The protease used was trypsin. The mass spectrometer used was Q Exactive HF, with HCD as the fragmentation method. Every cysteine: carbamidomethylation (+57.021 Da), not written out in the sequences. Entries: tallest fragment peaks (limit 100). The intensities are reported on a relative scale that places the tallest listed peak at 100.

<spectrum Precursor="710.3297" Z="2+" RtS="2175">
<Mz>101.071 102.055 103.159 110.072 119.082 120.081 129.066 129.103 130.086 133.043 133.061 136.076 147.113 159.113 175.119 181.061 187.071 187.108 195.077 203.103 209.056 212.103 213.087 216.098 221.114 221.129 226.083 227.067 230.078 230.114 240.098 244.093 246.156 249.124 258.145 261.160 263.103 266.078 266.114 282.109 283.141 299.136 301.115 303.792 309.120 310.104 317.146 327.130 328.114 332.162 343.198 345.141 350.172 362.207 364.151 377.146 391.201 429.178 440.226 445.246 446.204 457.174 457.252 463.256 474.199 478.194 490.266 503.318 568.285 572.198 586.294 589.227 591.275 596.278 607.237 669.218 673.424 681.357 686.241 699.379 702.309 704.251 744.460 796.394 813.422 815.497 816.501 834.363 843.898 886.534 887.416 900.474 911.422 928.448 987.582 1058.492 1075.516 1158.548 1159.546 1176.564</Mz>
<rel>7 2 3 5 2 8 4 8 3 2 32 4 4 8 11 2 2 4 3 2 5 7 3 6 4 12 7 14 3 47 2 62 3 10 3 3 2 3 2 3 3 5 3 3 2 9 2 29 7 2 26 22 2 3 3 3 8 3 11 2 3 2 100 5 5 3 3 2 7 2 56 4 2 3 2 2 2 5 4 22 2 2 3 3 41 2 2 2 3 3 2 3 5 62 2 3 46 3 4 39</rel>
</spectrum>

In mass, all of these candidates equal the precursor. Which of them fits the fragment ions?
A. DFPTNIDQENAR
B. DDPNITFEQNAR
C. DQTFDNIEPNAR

DQTFDNIEPNAR, choice C. Ion types: b and y; matched: 3 for A, 3 for B and 13 for C.

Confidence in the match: confident
Fragment matches: 175.119: y1; 246.156: y2; 457.252: y4; 586.294: y5; 699.379: y6; 813.422: y7; 928.448: y8; 1075.516: y9; 1176.564: y10; 244.093: b2; 345.141: b3; 607.237: b5; 834.363: b7; 440.226: y4-NH3; 568.285: y5-H2O; 796.394: y7-NH3; 911.422: y8-NH3; 1058.492: y9-NH3; 1158.548: y10-H2O; 1159.546: y10-NH3; 226.083: b2-H2O; 227.067: b2-NH3; 327.130: b3-H2O; 328.114: b3-NH3; 474.199: b4-H2O; 589.227: b5-H2O; 704.251: b6-NH3; 216.098: a2; 317.146: a3; 212.103: int(PN); 221.129: int(TF-CO); 230.078: int(DN); 230.114: int(QT); 249.124: int(TF); 263.103: int(FD); 283.141: int(PNA); 364.151: int(TFD); 377.146: int(FDN); 478.194: int(TFDN); 101.071: imm(Q); 102.055: imm(E); 120.081: imm(F)